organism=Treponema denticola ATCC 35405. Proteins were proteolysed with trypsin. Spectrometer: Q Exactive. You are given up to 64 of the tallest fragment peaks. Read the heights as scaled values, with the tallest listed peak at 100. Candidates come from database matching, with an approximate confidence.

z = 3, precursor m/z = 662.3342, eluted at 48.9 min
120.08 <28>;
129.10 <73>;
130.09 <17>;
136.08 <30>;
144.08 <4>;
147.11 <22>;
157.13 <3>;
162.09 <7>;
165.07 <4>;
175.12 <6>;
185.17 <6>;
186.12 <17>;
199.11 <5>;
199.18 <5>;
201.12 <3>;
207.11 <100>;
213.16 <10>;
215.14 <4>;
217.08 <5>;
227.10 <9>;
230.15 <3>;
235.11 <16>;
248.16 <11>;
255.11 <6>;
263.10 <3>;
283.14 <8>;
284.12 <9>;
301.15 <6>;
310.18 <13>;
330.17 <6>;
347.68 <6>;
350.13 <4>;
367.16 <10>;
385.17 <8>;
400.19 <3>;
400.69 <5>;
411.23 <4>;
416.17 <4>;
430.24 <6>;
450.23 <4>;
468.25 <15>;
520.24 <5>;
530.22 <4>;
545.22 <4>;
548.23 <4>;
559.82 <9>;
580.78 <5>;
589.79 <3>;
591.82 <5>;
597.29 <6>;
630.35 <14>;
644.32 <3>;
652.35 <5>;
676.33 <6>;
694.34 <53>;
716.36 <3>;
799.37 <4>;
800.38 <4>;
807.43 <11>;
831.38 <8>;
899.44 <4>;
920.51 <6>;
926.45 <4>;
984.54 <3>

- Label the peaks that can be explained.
  - a2, 207.11
- y1-H2O, 129.10
- y6, 694.34
- Imm-Y, 136.08
- Imm-F, 120.08
- y1, 147.11
- y1-NH3, 130.09
- int GK, 186.12
- b2, 235.11
- y4, 468.25
- y2, 310.18
- y7, 807.43
- int PE, 227.10
- int PEG, 284.12
- int PEGT, 385.17
- y8, 920.51
- y6-H2O, 676.33
- int DGK, 301.15
- y5, 597.29
- y6 2+, 347.68
- int PE-CO, 199.11
- b11-H2O 2+, 580.78
- b3, 350.13
- int DGKD, 416.17
- int PEGTY, 548.23
- y4-H2O, 450.23
- y3, 411.23
- int FD, 263.10
- b11 2+, 589.79

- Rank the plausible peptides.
  1. SFDGKDETGKLLPEGTYK: 0.99

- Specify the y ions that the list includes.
  y1, y2, y3, y4, y5, y6, y7 and y8.

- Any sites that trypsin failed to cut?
  Cleavage was missed after K5 and K10, for a total of 2.

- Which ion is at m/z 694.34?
  That peak, m/z 694.34, is y6: the last 6 residues (PEGTYK), charge 1+.